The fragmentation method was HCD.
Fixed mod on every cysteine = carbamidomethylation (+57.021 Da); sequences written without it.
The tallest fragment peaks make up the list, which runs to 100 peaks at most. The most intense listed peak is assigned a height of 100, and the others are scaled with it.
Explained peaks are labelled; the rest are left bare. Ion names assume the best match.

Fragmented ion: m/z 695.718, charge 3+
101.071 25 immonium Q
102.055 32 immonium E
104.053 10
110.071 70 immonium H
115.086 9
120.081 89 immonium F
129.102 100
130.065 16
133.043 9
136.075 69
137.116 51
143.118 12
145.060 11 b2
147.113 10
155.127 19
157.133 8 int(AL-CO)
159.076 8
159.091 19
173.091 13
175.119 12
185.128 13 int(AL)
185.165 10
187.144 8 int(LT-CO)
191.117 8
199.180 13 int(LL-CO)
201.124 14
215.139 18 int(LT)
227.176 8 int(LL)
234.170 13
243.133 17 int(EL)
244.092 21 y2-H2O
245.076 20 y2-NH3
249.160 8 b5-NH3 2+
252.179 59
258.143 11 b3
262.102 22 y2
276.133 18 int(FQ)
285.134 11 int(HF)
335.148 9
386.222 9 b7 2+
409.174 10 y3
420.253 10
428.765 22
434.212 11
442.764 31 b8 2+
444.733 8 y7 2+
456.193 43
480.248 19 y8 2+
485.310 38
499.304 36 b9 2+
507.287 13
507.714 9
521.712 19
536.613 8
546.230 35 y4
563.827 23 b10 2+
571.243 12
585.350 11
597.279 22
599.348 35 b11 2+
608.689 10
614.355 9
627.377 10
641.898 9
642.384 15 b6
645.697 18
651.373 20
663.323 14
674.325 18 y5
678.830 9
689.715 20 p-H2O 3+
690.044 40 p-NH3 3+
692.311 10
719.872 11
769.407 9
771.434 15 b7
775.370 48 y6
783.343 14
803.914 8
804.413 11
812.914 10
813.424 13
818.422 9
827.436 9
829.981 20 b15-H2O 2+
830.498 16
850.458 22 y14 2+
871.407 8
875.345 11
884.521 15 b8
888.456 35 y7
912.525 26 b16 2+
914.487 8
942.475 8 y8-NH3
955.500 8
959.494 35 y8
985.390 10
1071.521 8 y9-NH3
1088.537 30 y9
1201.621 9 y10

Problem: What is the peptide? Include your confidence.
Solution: {"SGLKKQELLEALTKHFQD": 0.99}